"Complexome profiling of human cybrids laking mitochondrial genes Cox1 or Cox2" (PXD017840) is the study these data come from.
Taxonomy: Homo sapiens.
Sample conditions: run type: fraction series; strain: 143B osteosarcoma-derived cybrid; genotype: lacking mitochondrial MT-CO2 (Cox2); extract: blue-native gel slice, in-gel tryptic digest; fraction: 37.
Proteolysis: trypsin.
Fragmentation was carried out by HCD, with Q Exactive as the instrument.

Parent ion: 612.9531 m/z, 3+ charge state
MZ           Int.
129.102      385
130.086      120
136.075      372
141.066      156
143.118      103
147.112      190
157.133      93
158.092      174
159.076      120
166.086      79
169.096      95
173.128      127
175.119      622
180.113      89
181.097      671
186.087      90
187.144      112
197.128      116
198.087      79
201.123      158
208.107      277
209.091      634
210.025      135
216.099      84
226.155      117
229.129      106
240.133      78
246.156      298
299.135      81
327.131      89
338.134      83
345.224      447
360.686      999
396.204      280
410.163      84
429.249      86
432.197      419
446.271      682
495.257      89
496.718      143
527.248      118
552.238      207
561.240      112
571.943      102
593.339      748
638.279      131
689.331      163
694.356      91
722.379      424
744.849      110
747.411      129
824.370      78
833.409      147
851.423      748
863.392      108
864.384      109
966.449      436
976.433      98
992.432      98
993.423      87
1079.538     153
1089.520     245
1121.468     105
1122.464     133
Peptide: [Carbamidomethyl]-QPEGTGMIDEEFTVAR
Conf.: 60%
Could also be: QPE[Carbamidomethyl]GTGMIDEEFTVAR (10%); QPEGTGM[Carbamidomethyl]IDEEFTVAR (10%); anything else (20%)
Peak annotations for the leading candidate: 158.092 = a1; 175.119 = y1; 186.087 = b1; 198.087 = internal GTG-H2O; 216.099 = internal GTG; 229.129 = y2-NH3; 246.156 = y2; 345.224 = y3; 429.249 = y4-NH3; 446.271 = y4; 552.238 = b5-H2O; 593.339 = y5; 722.379 = y6; 833.409 = y7-H2O; 851.423 = y7; 966.449 = y8; 1079.538 = y9